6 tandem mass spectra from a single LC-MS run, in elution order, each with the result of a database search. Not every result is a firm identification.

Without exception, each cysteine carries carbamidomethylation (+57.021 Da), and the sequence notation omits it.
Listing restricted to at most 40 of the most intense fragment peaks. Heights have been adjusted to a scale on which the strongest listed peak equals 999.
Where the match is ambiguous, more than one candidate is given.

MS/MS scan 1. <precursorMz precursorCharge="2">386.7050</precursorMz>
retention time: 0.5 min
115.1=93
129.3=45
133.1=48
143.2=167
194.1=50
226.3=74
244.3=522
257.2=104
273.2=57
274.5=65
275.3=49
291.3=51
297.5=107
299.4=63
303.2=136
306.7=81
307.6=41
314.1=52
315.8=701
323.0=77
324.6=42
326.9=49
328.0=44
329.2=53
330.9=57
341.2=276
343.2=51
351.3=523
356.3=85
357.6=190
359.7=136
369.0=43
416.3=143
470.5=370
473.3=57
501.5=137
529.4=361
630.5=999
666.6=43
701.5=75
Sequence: KDIGPN(deam)K - 70%
Peak annotations:
- y1-H2O, 129.3
- b2-H2O, 226.3
- b2, 244.3
- a3, 329.2
- y3-H2O, 341.2
- b3, 357.6
- y4, 416.3
- y5, 529.4

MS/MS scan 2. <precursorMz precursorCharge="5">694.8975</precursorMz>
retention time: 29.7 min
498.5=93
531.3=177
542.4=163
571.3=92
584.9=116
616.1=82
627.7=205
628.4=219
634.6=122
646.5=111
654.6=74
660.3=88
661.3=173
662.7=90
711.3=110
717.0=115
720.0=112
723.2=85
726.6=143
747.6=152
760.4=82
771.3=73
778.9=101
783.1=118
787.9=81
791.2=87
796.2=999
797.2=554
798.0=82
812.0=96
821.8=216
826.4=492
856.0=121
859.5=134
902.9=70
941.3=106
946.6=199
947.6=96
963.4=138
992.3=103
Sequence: AVGDKLPECEADDGCPKPPEIAHGYVEHSVR + a calcium ion in place of two protons (+37.947 Da) (site open) - 40%
Peak annotations:
- y4, 498.5
- y11++, 634.6
- b13++, 720.0
- y6, 726.6
- y14++, 796.2
- b17++, 941.3
- y8, 946.6
- y8 iso1, 947.6

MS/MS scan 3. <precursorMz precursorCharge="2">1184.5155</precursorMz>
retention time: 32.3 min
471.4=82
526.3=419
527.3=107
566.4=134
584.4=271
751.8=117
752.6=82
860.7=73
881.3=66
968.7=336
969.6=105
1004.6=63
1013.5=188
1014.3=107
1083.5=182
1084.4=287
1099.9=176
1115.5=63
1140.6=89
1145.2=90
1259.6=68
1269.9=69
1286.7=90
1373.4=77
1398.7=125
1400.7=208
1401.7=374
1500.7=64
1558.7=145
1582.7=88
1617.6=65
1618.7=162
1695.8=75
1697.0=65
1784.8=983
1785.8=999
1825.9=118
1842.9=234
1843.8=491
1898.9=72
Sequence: AVGDKLPECEADDGCPKPPEIA - 90%
Theoretical neutral mass: 2367.0723 Da; Mass error: -23.6 ppm; Specificity: one end was not made by the enzyme; Residues the ladder does not order: A1-V2, G3-D4, P7-E8, E10-D13, G14-C15, P16-K17, P18-A22
Peak annotations:
- b5, 471.4
- y5, 526.3
- y5 iso1, 527.3
- b6-H2O, 566.4
- b6, 584.4
- y9, 968.7
- y9 iso1, 969.6
- y18-H2O++, 1004.6
- y18++, 1013.5
- y10 or b20++, 1083.5
- y20++, 1099.9
- y13, 1398.7
- b13, 1400.7
- y14, 1558.7
- b15, 1617.6
- y16, 1784.8
- y16 iso1, 1785.8
- b17-NH3, 1825.9
- b17, 1842.9

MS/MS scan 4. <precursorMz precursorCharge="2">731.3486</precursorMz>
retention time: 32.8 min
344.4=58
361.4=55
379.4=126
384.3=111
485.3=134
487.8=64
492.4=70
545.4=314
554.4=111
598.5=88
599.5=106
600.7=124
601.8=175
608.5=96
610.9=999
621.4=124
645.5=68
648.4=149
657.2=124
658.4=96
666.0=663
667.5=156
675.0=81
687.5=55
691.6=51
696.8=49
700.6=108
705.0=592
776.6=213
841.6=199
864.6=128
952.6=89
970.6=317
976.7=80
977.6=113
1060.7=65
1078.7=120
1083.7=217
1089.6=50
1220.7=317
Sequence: LQHLENELTHDI - 99%
Theoretical neutral mass: 1460.7260 Da; Mass error: -29.6 ppm; Specificity: one end was not made by the enzyme; Residues the ladder does not order: N6-E7, D11-I12
Peak annotations:
- b3-H2O, 361.4
- b3, 379.4
- y3, 384.3
- y4, 485.3
- b4, 492.4
- y5, 598.5
- b10++, 608.5
- y10++, 610.9
- b5, 621.4
- b11++ or y11-H2O++, 666.0
- y11++, 675.0
- y7, 841.6
- b7, 864.6
- y8-H2O, 952.6
- y8, 970.6
- b8, 977.6
- b9-H2O, 1060.7
- b9, 1078.7
- y9, 1083.7
- y10, 1220.7

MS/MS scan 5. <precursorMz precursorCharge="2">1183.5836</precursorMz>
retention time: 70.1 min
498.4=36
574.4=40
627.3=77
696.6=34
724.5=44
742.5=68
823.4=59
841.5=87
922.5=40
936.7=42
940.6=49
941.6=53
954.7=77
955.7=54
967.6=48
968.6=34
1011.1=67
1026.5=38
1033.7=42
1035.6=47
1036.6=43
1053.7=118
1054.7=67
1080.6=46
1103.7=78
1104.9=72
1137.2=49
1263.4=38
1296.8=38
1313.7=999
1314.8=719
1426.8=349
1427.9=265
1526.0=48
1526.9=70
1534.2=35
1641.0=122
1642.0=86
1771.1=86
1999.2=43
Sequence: HPTFNKITPNLAEFAFSLYR - 35%; else HPTFNKITNPLAEFAFSLYR - 15%
The order of two neighbouring residues is in doubt.
Peak annotations (best match):
- b15++, 841.5
- b8-NH3, 922.5
- y9, 1103.7
- y11-NH3, 1313.7
- y11-NH3 iso1, 1314.8

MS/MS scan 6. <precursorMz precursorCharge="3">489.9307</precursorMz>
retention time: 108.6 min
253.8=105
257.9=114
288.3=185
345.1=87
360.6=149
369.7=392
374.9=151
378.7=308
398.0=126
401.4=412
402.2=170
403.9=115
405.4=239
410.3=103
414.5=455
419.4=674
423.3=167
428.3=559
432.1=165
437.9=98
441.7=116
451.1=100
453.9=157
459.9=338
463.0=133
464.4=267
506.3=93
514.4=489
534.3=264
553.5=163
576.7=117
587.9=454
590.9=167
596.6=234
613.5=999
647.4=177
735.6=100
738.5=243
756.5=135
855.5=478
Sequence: unassigned

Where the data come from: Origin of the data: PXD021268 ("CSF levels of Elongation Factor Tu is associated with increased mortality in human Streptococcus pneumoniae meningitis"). Derived from Homo sapiens. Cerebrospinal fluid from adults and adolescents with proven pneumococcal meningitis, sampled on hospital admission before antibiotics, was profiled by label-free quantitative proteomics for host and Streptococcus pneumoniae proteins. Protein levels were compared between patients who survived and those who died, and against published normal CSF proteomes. The enzyme used for digestion was trypsin. The peptide ions were fragmented by CID; the mass spectrometer was LTQ Orbitrap. The fragment scans are low resolution (about ±0.5 m/z).